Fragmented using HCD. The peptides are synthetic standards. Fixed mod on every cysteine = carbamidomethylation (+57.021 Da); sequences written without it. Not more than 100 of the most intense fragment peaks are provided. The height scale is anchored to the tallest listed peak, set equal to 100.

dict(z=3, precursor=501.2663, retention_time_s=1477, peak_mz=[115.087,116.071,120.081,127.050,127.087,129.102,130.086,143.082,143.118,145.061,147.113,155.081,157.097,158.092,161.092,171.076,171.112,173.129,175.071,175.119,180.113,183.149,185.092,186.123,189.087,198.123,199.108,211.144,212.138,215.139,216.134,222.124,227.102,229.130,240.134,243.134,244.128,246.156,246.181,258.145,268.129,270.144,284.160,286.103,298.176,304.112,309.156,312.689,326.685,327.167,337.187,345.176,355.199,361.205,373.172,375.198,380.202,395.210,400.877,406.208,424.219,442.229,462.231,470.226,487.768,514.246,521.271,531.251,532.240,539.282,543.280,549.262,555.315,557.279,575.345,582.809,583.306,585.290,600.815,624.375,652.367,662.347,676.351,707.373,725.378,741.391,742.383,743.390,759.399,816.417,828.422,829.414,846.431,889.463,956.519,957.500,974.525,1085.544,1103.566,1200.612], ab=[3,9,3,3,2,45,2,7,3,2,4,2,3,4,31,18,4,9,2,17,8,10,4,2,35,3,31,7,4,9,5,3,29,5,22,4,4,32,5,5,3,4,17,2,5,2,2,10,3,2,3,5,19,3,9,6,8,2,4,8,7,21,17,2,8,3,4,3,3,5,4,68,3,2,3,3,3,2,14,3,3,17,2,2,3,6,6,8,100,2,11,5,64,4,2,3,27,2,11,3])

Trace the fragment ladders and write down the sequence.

Precursor at m/z 501.2663 and 3+, hence neutral mass 1500.777 Da.

y ladder as read from the C-terminus, with water plus a proton (19.018) as the base:
y1 175.119: +156.101 = R
y2 246.156: +71.037 = A
y3 375.198: +129.042 = E
y4 462.231: +87.033 = S
y5 549.262: +87.031 = S
y6 662.347: +113.085 = L/I
y7 759.399: +97.052 = P
y8 846.431: +87.032 = S
y9 974.525: +128.094 = K
y10 1103.566: +129.041 = E
y11 1200.612: +97.046 = P
MH+ exceeds the last y ion by 301.17, corresponding to an unassigned stretch

b series | from N-terminus | start H+ (1.007):
b2 189.087: +188.080 = maybe G + M, or S + T; order not shown
b? 743.390: +554.303 = an unassigned stretch

Between the cleavages of b 189.087 and y 1200.612, by the precursor mass: 113.09 = L/I

Partial sequence: [gap 188.080]LPEKSPLSSEAR. Each L may be isoleucine.

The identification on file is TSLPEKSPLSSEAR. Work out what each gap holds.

TS accounts for the 188.080 gap (calc. 188.080).
The whole peptide comes to 1500.778 Da, against 1500.777 measured.

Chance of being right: 99%
What each peak is: 157.097 [internal SP-CO] | 158.092 [y(1)-NH3] | 161.092 [a(2)] | 171.076 [b(2)-H2O] | 175.071 [internal SS] | 175.119 [y(1)] | 183.149 [internal LP-CO] | 185.092 [internal SP] | 189.087 [b(2)] | 198.123 [internal KS-H2O] | 199.108 [internal PE-CO] | 211.144 [internal LP] | 216.134 [internal KS] | 227.102 [internal PE] | 229.130 [y(2)-NH3] | 240.134 [internal EK-H2O] | 246.156 [y(2)] | 258.145 [internal EK] | 284.160 [b(3)-H2O] | 286.103 [internal SSE-H2O] | 298.176 [internal SLP] | 304.112 [internal SSE] | 327.167 [internal EKS-H2O] | 337.187 [internal PEK-H2O] | 345.176 [internal EKS] | 355.199 [internal PEK] | 375.198 [y(3)] | 380.202 [y(7)^2] | 400.877 [y(11)^3] | 442.229 [internal PEKS] | 462.231 [y(4)] | 487.768 [y(9)^2] | 531.251 [y(5)-H2O] | 532.240 [y(5)-NH3] | 539.282 [internal PEKSP] | 543.280 [y(10)-H2O^2] | 549.262 [y(5)] | 585.290 [internal PLSSEA] | 600.815 [y(11)^2] | 652.367 [internal PEKSPL] | 662.347 [y(6)] | 725.378 [b(7)-H2O] | 741.391 [y(7)-H2O] | 743.390 [b(7)] | 759.399 [y(7)] | 828.422 [y(8)-H2O] | 846.431 [y(8)] | 956.519 [y(9)-H2O] | 957.500 [y(9)-NH3] | 974.525 [y(9)] | 1103.566 [y(10)] | 1200.612 [y(11)]